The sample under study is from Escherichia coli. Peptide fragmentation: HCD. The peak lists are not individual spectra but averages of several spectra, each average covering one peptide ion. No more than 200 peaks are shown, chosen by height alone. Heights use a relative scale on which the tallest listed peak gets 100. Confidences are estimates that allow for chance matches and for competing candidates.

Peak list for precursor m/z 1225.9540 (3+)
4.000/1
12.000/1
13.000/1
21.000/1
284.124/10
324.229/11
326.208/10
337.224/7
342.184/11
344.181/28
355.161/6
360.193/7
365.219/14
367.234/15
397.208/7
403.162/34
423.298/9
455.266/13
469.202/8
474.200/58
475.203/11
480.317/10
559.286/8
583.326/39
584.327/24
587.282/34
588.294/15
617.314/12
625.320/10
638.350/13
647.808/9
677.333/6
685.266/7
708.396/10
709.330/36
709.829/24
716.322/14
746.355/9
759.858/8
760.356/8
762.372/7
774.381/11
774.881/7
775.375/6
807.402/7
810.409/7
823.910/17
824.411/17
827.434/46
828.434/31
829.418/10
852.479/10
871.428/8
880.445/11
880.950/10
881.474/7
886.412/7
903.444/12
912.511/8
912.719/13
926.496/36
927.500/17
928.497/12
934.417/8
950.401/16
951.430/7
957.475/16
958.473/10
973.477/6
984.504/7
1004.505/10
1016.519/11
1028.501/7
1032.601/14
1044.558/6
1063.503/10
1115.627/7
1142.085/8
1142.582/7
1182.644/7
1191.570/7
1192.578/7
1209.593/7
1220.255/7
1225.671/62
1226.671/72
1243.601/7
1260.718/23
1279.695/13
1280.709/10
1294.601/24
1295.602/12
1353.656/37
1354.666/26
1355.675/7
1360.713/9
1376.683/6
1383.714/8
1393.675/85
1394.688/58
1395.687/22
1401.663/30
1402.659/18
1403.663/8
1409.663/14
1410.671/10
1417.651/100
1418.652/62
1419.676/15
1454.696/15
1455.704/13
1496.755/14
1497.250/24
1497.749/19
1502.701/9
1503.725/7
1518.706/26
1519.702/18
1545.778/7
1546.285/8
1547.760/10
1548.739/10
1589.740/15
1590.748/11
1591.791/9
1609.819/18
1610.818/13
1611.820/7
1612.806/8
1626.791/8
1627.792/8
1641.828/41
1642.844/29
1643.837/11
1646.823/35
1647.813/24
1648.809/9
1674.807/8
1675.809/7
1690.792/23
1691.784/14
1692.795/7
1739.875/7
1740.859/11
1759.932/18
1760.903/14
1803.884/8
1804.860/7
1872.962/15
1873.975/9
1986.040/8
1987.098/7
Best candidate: E[-18.0106]YQAIEQLAEHVPGVLLLTATPEQLGM[+15.9949]ESHFAR
Assignment confidence: 99%
Modifications: cyclisation to pyroglutamate on E1 and oxidation on M27; Formula: C164H255N43O51S; Calculated mass: 3674.8403 Da; Share of listed intensity explained: 55%; Backbone bonds with an ion: 21 of 32; From protein: RNA polymerase-associated protein RapA (rapA, P60240); Residues: 295-327; Residues the ladder does not order: E1-Q3, Q7-L8, E10-H11, P13-G14, P22-E23, G26-M27, S29-R33
Annotated peaks:
internal PEQ	355.161
internal PGVL	367.234
b3	403.162
b4	474.200
b4 isotope	475.203
internal PGVLL	480.317
a5	559.286
b5	587.282
b5 isotope	588.294
y5	617.314
b11++	647.808
y12-CH4SO++	677.333
y12++	709.330
y12++ isotope	709.829
b6	716.322
y6	746.355
y13++	759.858
y13++ isotope	760.356
b14++	774.381
b14++ isotope	774.881
b14++ 2nd isotope	775.375
b15++	823.910
b15++ isotope	824.411
b16-H2O++	871.428
b16++	880.445
b16++ isotope	880.950
y8-CH4SO	886.412
y8	950.401
b8	957.475
b8 isotope	958.473
b9	1028.501
y9	1063.503
y21++	1142.085
y21++ isotope	1142.582
y22-H2O++	1182.644
y10	1191.570
y10 isotope	1192.578
p-NH3+++	1220.255
b11	1294.601
b11 isotope	1295.602
y12-CH4SO	1353.656
y12-CH4SO isotope	1354.666
y12-CH4SO 2nd isotope	1355.675
b12-NH3	1376.683
b26-NH3++	1383.714
b12	1393.675
b12 isotope	1394.688
b12 2nd isotope	1395.687
y12	1417.651
y12 isotope	1418.652
y12 2nd isotope	1419.676
y13-CH4SO	1454.696
y13-CH4SO isotope	1455.704
y13	1518.706
y13 isotope	1519.702
b14	1547.760
b14 isotope	1548.739
y14	1589.740
y14 isotope	1590.748
y15-CH4SO	1626.791
y15-CH4SO isotope	1627.792
b15	1646.823
b15 isotope	1647.813
b15 2nd isotope	1648.809
y15	1690.792
y15 isotope	1691.784
y15 2nd isotope	1692.795
y16-CH4SO	1739.875
y16-CH4SO isotope	1740.859
b16	1759.932
y16	1803.884
y16 isotope	1804.860
b17	1872.962
b17 isotope	1873.975
b18	1986.040